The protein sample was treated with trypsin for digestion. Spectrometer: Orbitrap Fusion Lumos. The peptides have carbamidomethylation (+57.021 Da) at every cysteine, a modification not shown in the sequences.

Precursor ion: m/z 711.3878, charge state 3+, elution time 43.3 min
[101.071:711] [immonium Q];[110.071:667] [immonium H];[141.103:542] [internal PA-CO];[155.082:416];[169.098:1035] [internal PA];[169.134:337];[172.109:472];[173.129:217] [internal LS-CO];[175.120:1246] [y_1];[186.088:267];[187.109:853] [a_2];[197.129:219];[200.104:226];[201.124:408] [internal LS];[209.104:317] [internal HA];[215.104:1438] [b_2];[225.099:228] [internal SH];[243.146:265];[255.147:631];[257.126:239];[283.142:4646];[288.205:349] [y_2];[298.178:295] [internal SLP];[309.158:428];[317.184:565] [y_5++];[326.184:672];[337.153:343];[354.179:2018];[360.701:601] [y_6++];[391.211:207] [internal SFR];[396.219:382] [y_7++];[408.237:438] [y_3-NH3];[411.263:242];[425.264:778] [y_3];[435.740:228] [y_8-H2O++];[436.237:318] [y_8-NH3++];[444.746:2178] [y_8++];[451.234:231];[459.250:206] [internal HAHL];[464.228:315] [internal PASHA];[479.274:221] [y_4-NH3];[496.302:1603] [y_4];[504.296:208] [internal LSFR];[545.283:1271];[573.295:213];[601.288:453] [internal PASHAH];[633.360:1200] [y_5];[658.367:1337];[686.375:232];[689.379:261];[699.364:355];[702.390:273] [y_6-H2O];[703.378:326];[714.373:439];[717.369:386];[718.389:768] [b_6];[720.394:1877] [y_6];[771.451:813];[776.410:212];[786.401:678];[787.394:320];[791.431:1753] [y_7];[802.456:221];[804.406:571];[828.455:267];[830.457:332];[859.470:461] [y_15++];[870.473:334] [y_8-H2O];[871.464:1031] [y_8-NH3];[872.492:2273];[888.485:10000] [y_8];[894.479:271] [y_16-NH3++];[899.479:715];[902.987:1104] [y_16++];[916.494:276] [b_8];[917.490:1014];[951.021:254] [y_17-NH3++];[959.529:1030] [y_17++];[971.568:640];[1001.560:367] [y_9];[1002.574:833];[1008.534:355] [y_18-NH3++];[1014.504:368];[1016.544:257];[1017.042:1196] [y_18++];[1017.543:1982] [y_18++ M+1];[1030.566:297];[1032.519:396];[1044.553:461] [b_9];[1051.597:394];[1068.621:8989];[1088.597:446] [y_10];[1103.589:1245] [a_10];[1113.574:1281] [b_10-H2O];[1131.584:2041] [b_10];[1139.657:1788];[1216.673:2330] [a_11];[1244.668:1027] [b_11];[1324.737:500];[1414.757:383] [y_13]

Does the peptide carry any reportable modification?
No, none to report.

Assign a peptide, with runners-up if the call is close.
VDLSFRPTQSLPASHAHLR
Est. probability: 0.90

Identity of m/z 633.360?
The ion at m/z 633.360 is y_5, corresponding to the last 5 residues (HAHLR), charge 1+.

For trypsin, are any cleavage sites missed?
Zero.